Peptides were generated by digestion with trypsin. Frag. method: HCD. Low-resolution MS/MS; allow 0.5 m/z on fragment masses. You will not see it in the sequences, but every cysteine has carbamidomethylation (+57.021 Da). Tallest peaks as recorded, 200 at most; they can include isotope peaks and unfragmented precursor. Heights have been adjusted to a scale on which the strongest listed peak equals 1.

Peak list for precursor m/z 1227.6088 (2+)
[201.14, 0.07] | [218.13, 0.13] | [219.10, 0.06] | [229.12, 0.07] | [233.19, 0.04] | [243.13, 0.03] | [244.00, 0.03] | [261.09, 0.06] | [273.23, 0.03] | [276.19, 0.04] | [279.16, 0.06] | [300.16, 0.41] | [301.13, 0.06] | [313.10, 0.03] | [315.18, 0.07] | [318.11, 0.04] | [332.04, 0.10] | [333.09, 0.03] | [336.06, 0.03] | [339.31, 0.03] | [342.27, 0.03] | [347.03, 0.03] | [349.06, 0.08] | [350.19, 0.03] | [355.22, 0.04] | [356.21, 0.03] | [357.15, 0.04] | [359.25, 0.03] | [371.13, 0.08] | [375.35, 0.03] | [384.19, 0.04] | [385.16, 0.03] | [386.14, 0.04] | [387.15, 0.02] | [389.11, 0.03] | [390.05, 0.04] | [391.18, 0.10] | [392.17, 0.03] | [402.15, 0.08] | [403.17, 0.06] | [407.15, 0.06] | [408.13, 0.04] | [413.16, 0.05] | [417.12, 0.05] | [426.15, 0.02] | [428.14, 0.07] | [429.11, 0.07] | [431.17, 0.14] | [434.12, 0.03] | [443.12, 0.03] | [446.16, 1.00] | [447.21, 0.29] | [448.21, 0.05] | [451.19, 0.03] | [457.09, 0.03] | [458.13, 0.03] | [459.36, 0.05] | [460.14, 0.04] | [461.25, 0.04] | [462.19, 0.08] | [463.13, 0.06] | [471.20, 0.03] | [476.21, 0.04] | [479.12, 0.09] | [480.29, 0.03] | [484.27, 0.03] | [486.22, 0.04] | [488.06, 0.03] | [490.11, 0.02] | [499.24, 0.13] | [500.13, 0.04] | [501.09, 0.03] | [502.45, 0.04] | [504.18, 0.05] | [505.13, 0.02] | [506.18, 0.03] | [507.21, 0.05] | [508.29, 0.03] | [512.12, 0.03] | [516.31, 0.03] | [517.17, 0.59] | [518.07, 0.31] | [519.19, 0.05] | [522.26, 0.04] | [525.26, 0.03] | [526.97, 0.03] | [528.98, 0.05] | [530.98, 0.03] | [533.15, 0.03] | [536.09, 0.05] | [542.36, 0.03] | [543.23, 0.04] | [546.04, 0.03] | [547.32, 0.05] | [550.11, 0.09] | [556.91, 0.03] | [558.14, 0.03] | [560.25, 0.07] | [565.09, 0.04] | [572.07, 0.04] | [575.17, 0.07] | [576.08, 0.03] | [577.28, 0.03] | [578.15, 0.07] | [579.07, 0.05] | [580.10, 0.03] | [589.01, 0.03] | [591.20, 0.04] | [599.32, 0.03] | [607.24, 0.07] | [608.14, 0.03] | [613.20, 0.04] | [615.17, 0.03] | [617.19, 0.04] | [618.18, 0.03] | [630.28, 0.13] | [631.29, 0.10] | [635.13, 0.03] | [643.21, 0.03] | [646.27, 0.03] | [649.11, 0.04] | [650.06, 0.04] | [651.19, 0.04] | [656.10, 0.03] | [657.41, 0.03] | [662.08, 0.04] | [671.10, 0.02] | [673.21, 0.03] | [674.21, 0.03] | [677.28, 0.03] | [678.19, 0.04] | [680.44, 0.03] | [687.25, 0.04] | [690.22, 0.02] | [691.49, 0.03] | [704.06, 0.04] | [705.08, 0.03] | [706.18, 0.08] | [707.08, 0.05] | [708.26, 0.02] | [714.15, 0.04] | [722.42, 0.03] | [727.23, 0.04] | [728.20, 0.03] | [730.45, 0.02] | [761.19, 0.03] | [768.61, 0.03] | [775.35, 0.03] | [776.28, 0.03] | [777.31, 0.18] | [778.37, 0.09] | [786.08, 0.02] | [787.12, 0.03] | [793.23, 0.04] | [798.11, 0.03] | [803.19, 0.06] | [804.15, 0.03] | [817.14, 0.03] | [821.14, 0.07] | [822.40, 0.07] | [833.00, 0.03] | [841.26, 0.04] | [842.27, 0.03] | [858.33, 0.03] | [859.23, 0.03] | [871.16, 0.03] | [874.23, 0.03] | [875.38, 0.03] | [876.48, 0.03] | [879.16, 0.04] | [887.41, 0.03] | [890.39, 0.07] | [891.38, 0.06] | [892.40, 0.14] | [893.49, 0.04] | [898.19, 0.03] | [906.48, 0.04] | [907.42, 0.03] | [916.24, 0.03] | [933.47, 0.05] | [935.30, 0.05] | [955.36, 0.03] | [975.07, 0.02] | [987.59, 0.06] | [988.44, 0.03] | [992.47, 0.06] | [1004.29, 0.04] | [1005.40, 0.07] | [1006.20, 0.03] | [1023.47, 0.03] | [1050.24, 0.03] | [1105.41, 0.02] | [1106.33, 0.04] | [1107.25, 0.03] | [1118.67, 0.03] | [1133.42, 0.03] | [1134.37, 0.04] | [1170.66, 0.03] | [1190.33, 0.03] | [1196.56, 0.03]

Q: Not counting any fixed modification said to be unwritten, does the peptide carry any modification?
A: No modifications to list.

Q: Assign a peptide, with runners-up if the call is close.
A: VAEMFGADAITTNNELFIAPMAK, probability 99%

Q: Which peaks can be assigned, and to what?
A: y2 218.13, y3 349.06, y4 446.16, y5 517.17, y6 630.28, y7 777.31, y8 890.39, b3 300.16, b4 431.17, b5 578.15, b9 892.40, b10 1005.40, y3-NH3 332.04, y5-H2O 499.24, b6-H2O 617.19, a5 550.11, a6 607.24, a8 793.23, y3 iso1 350.19, y4 iso1 447.21, y7 iso1 778.37, b9 iso1 893.49, b10 iso1 1006.20

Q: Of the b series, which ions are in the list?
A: b3, b4, b5, b9 and b10.